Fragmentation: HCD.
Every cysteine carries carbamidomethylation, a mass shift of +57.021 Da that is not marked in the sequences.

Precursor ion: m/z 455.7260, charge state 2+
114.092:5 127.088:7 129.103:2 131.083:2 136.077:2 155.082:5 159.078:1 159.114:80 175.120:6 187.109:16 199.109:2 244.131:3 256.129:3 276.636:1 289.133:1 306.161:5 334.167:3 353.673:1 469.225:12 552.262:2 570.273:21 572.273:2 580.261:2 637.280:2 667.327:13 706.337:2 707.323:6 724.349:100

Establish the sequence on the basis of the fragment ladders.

The precursor has m/z 455.7260 and charge 2+, which gives a neutral mass of 909.437 Da.

y ions, from the C-terminus, starting at water plus a proton (19.018):
y1 175.120: +156.102 = R
y2 306.161: +131.041 = M
y3 469.225: +163.064 = Y
y4 570.273: +101.048 = T
y5 667.327: +97.054 = P
y6 724.349: +57.022 = G
Last y ion to whole peptide (MH+): 186.10 = a gap that fits W, or S + V (order open)

b-ion series, N-terminus onward, starting at 1.007 (a proton):
b2 187.109: +186.102 = a gap that fits S + V (order open)
b3 244.131: +57.022 = G

Together the steps give <gap 186.102>GPTYMR, with each open stretch written as its mass.

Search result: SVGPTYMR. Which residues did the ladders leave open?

186.102: SV, 186.100 by calculation
Whole peptide: calculated 909.438 Da, measured 909.437.

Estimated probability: 99%
Annotation: y1 +R = 175.120, y2 +M = 306.161, y3 +Y = 469.225, y4 +T = 570.273, y5 +P = 667.327, y5²⁺ = 334.167, y6 +G = 724.349, b2 +SV = 187.109, b3 +G = 244.131, y2-NH3 = 289.133, y4-H2O = 552.262, y4-H2O²⁺ = 276.636, y6-H2O = 706.337, y6-NH3 = 707.323, y6-H2O²⁺ = 353.673, a2 = 159.114, int(GP-CO) = 127.088, int(GP) = 155.082, int(PT) = 199.109, int(GPT) = 256.129, imm Y = 136.077